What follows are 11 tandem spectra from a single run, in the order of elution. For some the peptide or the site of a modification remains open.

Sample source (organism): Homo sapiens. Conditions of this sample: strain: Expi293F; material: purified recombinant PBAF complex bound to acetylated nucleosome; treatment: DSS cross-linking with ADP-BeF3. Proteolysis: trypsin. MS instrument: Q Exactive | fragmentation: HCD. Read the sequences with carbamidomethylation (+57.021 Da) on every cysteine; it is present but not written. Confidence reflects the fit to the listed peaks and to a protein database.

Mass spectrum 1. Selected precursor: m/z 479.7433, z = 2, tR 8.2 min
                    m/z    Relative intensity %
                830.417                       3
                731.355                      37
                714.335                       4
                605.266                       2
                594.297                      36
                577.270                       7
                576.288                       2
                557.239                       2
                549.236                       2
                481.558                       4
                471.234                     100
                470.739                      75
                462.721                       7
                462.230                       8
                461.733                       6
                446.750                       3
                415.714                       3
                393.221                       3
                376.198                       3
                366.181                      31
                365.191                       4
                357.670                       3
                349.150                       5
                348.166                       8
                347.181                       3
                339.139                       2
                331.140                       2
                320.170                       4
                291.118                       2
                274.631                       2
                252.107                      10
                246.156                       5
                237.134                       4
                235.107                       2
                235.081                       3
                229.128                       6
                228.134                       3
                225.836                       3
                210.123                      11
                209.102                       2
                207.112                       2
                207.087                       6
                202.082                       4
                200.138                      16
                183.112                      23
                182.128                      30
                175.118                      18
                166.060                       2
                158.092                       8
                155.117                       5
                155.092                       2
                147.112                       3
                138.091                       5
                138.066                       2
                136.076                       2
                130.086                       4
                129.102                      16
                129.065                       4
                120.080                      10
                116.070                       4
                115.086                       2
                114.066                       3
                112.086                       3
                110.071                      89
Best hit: QVHNSFAR (0.99)
Neutral mass: 957.472 Da
Order not shown by the fragments: N4-S5
Ions assigned:
  471.23 prec-NH3²⁺
  110.07 immonium H
  470.74 prec-H2O²⁺
  731.36 y6
  594.30 y5
  366.18 y6²⁺
  175.12 y1
  200.14 a2
  210.12 b2-H2O
  252.11 internal-HN
  120.08 immonium F
  158.09 y1-NH3
  348.17 b3-NH3
  577.27 y5-NH3
  229.13 y2-NH3
  349.15 internal-NSF
  246.16 y2
  202.08 internal-NS
  237.13 internal-VH
  365.19 b3
  714.34 y6-NH3
  228.13 b2
  393.22 y3
  415.71 y7²⁺
  112.09 immonium R-NH3
  357.67 y6-NH3²⁺
  347.18 b3-H2O
  830.42 y7
  376.20 y3-NH3
  207.11 internal-SF-CO
  331.14 internal-NSF-H2O
  274.63 b5-H2O²⁺
  549.24 b5-NH3
  339.14 internal-HNS
  576.29 y5-H2O
  235.11 internal-SF

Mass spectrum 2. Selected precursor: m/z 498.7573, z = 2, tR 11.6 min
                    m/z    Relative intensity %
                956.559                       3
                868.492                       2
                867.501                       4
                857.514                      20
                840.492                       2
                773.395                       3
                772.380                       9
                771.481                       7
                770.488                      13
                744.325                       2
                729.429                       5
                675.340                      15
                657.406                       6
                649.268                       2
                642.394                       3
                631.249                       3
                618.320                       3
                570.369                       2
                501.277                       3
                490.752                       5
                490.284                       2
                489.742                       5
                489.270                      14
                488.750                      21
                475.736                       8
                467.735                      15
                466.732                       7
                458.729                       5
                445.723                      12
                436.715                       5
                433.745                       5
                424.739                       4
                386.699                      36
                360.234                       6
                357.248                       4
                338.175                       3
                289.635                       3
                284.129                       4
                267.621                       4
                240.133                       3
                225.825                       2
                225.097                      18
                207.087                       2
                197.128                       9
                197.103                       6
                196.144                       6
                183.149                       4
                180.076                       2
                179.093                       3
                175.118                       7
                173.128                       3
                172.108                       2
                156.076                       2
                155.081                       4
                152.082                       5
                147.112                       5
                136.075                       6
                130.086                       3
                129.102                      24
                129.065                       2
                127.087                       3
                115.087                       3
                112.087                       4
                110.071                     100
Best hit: (-17.03)-QIPGEEKGR (0.99)
Neutral mass: 995.500 Da
Order not shown by the fragments: Q1-I2, K7-G8
Ions assigned:
  386.70 y7²⁺
  675.34 y6
  489.27 y4
  772.38 y7
  197.13 a2
  175.12 y1
  360.23 y3
  112.09 immonium R-NH3
  618.32 y5
  338.18 y6²⁺

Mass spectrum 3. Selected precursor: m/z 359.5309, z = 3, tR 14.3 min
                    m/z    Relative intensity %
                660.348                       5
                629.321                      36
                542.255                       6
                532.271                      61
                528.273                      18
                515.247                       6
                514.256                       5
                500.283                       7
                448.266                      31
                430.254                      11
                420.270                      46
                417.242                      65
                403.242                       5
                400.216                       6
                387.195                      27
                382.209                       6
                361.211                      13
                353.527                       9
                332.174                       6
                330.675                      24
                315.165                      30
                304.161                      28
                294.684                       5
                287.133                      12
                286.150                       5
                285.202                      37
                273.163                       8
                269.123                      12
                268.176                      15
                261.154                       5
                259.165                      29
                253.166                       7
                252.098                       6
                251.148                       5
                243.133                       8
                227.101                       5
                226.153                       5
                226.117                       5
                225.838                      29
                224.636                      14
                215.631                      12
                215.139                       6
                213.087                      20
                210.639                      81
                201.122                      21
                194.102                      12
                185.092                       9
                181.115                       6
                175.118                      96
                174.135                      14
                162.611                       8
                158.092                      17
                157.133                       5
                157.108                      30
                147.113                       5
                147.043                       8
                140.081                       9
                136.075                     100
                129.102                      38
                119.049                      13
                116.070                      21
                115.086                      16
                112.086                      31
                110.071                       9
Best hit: RKYPDLER (0.99)
Neutral mass: 1075.571 Da
Order not shown by the fragments: R1-K2
Ions assigned:
  136.08 immonium Y
  175.12 y1
  417.24 y3
  532.27 y4
  420.27 a3
  285.20 b2
  629.32 y5
  112.09 immonium R-NH3
  448.27 b3
  315.17 y5²⁺
  157.11 y1-H2O
  304.16 y2
  330.68 b5²⁺
  213.09 internal-PD
  158.09 y1-NH3
  268.18 b2-NH3
  224.64 b3²⁺
  287.13 y2-NH3
  215.63 b3-H2O²⁺
  430.25 b3-H2O
  353.53 prec-H2O³⁺
  185.09 internal-PD-CO
  273.16 b4²⁺
  243.13 internal-LE
  400.22 y3-NH3
  515.25 y4-NH3
  215.14 internal-LE-CO
  660.35 b5
  286.15 y2-H2O
  514.26 y4-H2O

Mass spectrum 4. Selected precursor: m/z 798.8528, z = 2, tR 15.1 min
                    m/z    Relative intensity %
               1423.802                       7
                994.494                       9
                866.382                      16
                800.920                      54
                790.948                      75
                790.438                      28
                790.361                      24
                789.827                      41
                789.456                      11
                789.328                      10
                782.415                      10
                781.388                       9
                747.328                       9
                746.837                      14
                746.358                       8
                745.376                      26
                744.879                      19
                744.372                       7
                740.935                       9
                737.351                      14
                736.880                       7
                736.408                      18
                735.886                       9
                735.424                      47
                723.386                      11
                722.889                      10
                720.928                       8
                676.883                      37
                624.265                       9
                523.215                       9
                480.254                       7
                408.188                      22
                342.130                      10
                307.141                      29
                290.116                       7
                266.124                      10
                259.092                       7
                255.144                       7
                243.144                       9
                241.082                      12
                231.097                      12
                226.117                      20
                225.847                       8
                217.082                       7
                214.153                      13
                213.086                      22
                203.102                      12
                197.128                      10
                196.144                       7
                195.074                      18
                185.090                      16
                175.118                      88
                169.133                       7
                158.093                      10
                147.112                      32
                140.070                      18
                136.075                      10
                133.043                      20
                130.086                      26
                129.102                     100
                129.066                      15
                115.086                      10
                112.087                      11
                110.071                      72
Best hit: ETEENKELTDTCK (0.99)
Neutral mass: 1595.691 Da
Order not shown by the fragments: E1-T2, E3-N5
Ions assigned:
  129.10 y1-H2O
  147.11 y1
  307.14 y2
  130.09 y1-NH3
  213.09 b2-H2O
  408.19 y3
  133.04 immonium C(cam)
  866.38 y7
  737.35 y6
  231.10 b2
  203.10 a2
  342.13 b3-H2O
  624.27 y5
  994.49 y8
  523.22 y4
  290.12 y2-NH3

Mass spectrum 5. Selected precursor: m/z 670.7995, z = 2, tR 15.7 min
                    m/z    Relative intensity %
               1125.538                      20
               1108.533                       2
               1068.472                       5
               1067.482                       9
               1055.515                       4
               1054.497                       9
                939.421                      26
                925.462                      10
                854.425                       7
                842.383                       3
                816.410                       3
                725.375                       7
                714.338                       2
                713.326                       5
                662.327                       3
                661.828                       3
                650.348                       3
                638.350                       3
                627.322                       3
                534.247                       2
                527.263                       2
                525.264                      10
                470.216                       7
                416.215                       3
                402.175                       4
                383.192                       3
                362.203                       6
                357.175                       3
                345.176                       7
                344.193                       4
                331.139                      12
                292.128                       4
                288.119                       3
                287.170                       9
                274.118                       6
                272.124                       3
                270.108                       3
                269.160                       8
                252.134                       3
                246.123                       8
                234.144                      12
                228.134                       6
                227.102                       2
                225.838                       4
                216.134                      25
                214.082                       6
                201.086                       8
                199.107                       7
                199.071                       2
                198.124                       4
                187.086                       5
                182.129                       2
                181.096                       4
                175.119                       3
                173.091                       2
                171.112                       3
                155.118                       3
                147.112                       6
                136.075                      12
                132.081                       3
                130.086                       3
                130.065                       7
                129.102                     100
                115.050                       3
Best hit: SWGAPEGESHQR (0.99)
Neutral mass: 1339.584 Da
Order not shown by the fragments: S1-W2, G7-E8, S9-Q11
Ions assigned:
  939.42 y8
  331.14 b3
  1067.48 y10
  246.12 a2
  470.22 y8²⁺
  274.12 b2
  713.33 y6
  402.18 b4
  175.12 y1
  842.38 y7
  357.18 y6²⁺
  527.26 y4
  534.25 y10²⁺

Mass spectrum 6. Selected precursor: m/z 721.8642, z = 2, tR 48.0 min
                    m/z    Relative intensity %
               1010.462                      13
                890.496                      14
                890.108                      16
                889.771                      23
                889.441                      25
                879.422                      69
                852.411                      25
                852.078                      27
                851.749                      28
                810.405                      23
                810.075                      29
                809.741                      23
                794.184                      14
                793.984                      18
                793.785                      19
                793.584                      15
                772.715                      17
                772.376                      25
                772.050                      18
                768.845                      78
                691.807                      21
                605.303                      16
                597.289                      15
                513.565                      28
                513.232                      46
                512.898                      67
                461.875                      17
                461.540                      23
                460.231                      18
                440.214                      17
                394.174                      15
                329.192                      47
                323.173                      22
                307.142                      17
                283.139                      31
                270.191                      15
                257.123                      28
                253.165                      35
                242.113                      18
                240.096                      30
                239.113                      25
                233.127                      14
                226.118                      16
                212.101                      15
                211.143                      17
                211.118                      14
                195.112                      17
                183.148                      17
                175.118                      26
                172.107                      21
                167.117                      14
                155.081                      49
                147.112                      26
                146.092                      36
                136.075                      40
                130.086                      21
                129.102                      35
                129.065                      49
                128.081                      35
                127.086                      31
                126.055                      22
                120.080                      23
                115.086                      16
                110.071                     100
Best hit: LRPLYQFMSCK (0.90)
Neutral mass: 1441.714 Da
Order not shown by the fragments: L1-R2, P3-M8
Ions assigned:
  136.08 immonium Y
  253.17 b2-NH3
  129.10 y1-H2O
  147.11 y1
  120.08 immonium F
  130.09 y1-NH3
  307.14 y2
  270.19 b2
  394.17 y3

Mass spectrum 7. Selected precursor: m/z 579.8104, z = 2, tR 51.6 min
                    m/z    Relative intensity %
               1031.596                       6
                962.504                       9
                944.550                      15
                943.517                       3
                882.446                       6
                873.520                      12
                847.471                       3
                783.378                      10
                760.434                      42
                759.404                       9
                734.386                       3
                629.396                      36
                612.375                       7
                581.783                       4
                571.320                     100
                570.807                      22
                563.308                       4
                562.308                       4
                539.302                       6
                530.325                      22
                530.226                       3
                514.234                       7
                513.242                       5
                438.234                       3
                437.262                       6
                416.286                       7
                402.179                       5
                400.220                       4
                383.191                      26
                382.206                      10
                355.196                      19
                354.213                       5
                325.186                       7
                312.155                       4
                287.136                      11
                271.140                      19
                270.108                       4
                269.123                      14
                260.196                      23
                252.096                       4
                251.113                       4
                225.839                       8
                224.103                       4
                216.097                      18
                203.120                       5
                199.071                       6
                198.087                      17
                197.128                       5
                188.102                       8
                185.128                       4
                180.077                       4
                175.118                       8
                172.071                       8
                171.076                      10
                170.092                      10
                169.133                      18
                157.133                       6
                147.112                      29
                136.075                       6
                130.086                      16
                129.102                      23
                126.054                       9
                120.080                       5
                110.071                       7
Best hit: (-17.03)-QSALM(+15.99)VNGVLK (0.99)
Neutral mass: 1157.606 Da
Order not shown by the fragments: Q1-S2, G8-V9
Ions assigned:
  629.40 y6
  147.11 y1
  383.19 b4
  129.10 y1-H2O
  260.20 y2
  570.81 prec-H2O²⁺
  530.33 y5
  271.14 internal-VNG
  355.20 a4
  130.09 y1-NH3
  171.08 a2
  759.40 y7-NH3
  612.38 y6-NH3
  416.29 y4
  199.07 b2
  270.11 b3
  252.10 b3-H2O
  530.23 b5
  943.52 y9-NH3

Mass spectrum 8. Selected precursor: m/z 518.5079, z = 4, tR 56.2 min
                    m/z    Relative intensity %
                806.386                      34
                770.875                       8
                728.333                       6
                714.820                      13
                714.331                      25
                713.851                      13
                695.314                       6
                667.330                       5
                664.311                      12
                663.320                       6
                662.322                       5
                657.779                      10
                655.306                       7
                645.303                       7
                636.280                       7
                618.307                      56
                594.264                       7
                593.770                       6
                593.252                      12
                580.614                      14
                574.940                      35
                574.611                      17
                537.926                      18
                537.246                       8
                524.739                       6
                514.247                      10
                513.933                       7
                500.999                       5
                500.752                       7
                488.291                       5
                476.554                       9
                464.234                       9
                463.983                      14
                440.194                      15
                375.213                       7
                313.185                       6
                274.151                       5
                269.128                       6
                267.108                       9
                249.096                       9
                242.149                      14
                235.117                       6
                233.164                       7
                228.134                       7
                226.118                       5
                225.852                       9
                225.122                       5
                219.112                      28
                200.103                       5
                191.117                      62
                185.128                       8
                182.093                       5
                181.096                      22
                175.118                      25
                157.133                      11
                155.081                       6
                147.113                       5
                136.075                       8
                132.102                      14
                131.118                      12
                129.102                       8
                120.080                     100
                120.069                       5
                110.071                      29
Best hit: unidentified
Neutral mass: 2070.002 Da

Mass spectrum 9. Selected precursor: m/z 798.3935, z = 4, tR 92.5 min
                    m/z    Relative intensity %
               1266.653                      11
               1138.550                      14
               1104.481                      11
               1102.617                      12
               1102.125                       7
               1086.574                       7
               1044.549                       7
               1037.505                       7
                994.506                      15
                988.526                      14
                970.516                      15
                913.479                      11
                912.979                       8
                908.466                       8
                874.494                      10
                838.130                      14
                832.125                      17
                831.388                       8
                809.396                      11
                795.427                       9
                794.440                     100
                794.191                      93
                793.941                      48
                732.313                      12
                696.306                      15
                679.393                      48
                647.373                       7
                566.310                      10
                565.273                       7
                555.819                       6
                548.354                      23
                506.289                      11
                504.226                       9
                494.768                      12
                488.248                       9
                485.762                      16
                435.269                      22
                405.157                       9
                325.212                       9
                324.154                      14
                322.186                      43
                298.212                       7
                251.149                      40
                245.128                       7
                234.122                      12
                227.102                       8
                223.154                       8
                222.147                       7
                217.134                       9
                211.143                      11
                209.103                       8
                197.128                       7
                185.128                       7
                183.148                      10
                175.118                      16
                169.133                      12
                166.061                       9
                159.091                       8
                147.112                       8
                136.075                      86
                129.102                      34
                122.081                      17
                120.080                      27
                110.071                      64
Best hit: VPFCPMVGSEVYSTEIKKTEVLMENFR (0.99)
Neutral mass: 3189.545 Da
Order not shown by the fragments: V1-P2, F3-C4, P5-M6, G8-E10, S13-K17, E24-N25
Ions assigned:
  136.08 immonium Y
  322.19 y2
  120.08 immonium F
  175.12 y1
  994.51 y16²⁺
  696.31 y5
  1138.55 y9
  732.31 b6
  169.13 a2
  809.40 y6
  1104.48 b10
  1266.65 y10
  913.48 y15²⁺+i
  405.16 internal-PFC
  504.23 b4
  912.98 y15²⁺
  831.39 b7
  908.47 y7
  197.13 b2
  565.27 y4
  1037.51 y8

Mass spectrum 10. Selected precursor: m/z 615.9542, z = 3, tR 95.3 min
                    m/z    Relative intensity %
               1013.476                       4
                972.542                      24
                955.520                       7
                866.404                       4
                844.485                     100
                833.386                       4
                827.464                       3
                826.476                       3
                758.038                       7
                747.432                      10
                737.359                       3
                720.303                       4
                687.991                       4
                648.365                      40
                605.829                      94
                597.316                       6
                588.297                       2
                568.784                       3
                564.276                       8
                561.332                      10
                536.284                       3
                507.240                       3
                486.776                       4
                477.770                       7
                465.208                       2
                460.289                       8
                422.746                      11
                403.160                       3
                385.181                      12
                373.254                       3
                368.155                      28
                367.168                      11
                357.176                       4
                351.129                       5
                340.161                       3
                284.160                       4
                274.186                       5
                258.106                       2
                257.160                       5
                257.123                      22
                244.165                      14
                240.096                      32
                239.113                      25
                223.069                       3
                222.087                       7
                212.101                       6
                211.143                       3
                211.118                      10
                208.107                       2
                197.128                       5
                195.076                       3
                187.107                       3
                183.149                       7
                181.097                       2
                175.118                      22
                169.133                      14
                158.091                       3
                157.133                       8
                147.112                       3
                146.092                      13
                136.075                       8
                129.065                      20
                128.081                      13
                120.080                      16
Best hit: QMMSELLFECYGIPK (0.90)
Neutral mass: 1844.841 Da
Order not shown by the fragments: Q1-L6, C10-I13
Ions assigned:
  120.08 immonium F
  244.17 y2
  136.08 immonium Y
  720.30 b6
  1013.48 y8
  866.40 y7
  833.39 b7
  507.24 y8²⁺
  737.36 y6
  147.11 y1

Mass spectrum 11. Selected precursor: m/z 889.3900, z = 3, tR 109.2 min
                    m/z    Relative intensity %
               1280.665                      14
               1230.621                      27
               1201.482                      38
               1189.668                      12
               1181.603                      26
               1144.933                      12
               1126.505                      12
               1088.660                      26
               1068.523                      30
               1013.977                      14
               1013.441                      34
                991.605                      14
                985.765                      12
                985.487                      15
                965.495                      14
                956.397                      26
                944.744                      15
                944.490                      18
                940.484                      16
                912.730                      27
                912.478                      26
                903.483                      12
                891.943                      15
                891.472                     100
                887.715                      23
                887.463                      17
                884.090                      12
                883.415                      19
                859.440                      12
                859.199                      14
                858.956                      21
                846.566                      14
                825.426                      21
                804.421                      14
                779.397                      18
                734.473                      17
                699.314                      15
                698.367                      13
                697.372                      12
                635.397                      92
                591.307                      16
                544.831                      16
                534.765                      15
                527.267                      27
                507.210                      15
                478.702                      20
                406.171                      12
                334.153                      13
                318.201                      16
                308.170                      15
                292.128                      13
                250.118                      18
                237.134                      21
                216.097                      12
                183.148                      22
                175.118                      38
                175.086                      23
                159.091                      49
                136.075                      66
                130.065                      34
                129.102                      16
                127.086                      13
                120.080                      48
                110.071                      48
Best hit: (+42.01)-MDSLDHMLTDPLELGPCGDGHGTR (0.90)
Neutral mass: 2665.148 Da
Order not shown by the fragments: M1-D10, P11-E13, P16-C17, G18-D19, G20-T23
Ions assigned:
  110.07 immonium H
  175.12 y1
  1201.48 b10
  527.27 y5
  956.40 y9
  478.70 y9²⁺
  699.31 y7
  507.21 y10²⁺
  1126.51 y11